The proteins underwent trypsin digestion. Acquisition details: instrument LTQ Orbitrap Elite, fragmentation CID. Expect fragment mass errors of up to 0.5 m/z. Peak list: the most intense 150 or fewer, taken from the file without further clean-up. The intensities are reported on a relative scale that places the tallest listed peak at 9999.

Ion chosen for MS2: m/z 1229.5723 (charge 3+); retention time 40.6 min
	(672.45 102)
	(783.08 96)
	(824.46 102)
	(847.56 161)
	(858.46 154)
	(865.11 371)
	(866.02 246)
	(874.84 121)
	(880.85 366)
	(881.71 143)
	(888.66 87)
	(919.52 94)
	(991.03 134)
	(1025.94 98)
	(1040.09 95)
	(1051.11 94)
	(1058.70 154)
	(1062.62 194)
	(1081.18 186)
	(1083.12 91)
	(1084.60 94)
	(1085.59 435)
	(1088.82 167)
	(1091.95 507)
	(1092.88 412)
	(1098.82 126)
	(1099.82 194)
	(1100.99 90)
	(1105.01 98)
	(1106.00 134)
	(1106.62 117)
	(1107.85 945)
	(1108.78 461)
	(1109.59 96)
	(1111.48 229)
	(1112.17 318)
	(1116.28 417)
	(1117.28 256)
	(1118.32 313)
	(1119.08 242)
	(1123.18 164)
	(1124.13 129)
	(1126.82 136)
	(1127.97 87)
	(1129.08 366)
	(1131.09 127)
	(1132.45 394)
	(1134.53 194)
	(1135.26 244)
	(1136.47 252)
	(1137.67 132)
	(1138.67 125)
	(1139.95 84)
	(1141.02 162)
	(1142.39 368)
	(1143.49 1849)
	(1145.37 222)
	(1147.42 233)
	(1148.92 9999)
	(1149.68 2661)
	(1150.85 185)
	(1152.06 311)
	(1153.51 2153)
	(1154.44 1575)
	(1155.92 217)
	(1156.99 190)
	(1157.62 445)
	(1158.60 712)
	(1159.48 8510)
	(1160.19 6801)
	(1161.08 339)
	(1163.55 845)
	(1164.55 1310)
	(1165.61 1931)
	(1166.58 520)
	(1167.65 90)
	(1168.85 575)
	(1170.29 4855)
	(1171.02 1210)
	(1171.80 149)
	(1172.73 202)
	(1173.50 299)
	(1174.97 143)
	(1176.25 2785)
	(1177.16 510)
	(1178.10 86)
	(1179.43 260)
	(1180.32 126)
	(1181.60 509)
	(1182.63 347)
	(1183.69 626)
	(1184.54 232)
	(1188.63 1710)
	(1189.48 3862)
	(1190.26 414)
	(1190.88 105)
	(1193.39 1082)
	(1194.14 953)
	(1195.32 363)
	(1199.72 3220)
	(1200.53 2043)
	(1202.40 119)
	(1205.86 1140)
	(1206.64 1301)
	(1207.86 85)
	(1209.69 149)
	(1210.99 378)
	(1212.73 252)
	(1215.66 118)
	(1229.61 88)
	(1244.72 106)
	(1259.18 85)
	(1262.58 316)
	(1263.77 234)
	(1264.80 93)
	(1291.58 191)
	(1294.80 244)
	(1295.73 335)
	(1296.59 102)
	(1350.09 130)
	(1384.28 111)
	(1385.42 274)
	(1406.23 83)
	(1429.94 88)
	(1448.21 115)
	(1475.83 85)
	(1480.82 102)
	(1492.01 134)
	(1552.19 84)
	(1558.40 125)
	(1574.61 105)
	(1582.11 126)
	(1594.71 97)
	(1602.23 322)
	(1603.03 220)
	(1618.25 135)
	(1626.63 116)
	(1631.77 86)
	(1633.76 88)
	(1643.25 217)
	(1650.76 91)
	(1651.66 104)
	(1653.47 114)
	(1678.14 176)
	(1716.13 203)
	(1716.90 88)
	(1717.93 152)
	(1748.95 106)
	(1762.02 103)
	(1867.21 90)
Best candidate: no peptide assigned
Measured neutral mass: 3685.695 Da